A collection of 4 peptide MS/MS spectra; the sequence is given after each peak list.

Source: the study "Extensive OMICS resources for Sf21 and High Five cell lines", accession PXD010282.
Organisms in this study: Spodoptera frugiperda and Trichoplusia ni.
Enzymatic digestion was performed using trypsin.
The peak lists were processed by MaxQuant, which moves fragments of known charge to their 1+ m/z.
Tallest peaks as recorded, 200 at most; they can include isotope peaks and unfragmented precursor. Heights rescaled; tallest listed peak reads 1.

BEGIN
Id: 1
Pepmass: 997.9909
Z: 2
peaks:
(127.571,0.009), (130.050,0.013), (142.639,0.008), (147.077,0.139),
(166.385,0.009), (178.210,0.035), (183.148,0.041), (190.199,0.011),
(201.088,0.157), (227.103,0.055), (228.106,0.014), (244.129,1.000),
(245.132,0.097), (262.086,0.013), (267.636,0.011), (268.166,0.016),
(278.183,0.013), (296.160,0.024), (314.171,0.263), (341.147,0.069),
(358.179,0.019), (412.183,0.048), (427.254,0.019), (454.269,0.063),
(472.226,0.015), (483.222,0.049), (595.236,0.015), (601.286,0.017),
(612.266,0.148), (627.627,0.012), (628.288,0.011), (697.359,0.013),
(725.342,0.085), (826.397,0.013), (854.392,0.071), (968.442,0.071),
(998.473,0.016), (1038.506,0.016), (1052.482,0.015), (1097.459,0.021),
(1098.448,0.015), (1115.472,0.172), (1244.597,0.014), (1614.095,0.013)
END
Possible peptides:
1. EALIPDQAAELENM(ox)PLPQ (0.90)
Modifications: oxidation on M14
Theoretical neutral mass: 1993.9667 Da
Intensity explained: 75%
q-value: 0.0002
Source protein: Large ribosomal subunit protein bL9m (LOC113504868, A0A7E5WQY6)
Annotated peaks:
130.050 → y1-NH3
147.077 → y1
201.088 → b2
227.103 → y2-NH3
228.106 → y2-NH3 M+1
244.129 → y2
245.132 → y2 M+1
262.086 → internal-NM(ox)
296.160 → b3-H2O
314.171 → b3
341.147 → internal-PDQ
358.179 → internal-M(ox)PL
412.183 → internal-PDQA
427.254 → b4
454.269 → y4
472.226 → internal-NM(ox)PL
483.222 → internal-PDQAA
612.266 → internal-PDQAAE
1038.506 → b10

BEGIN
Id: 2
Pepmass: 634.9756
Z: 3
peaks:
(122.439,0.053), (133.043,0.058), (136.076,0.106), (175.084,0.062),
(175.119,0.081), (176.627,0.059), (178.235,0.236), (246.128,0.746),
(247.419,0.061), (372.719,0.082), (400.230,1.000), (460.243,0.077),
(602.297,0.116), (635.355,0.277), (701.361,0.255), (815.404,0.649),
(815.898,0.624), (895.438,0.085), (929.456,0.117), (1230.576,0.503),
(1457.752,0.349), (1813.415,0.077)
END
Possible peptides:
1. C(cam)LGDGRPFAVEVSDPQR (0.90)
Modifications: carbamidomethylation on C1
Theoretical neutral mass: 1901.9054 Da
Intensity explained: 70%
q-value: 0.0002
Source protein: tRNA pseudouridine(55) synthase (LOC113496026, A0A7E5VRW1)
Annotated peaks:
133.043 → a1
175.119 → y1
246.128 → a2
400.230 → y3
602.297 → y5
701.361 → y6
815.404 → y15++
815.898 → y15++ M+1
929.456 → y8
1457.752 → y13

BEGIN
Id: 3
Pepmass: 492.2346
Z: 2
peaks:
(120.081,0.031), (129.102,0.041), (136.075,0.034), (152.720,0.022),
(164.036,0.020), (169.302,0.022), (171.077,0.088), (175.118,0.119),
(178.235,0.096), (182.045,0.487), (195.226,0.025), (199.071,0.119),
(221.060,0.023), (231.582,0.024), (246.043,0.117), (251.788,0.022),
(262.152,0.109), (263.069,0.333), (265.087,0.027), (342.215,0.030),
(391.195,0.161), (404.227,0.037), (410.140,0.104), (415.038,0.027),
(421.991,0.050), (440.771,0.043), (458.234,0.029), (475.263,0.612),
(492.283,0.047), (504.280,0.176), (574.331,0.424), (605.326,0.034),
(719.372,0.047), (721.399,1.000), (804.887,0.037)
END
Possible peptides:
1. DM(ox)FVATQR (0.99)
Modifications: oxidation on M2
Theoretical neutral mass: 982.4542 Da
Intensity explained: 61%
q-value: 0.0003
Annotated peaks:
120.081 → imm. F
175.118 → y1
199.071 → b2-CH4SO
263.069 → b2
404.227 → y3
410.140 → b3
458.234 → y4-NH3
475.263 → y4
574.331 → y5
721.399 → y6

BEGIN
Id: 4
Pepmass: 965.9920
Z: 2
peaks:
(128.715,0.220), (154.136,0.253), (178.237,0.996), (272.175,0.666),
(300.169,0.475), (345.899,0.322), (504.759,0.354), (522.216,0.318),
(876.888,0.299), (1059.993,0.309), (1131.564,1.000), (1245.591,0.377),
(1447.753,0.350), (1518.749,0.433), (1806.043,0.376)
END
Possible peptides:
1. WLLLC(cam)NPGLSDLIC(cam)EK (0.90)
Modifications: carbamidomethylation on C5 and carbamidomethylation on C14
Theoretical neutral mass: 1929.9692 Da
Intensity explained: 44%
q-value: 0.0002
Source protein: Alpha-1,4 glucan phosphorylase (LOC113497652, A0A7E5VXW0)
Annotated peaks:
272.175 → a2
300.169 → b2
1131.564 → y10
1245.591 → y11
1518.749 → y13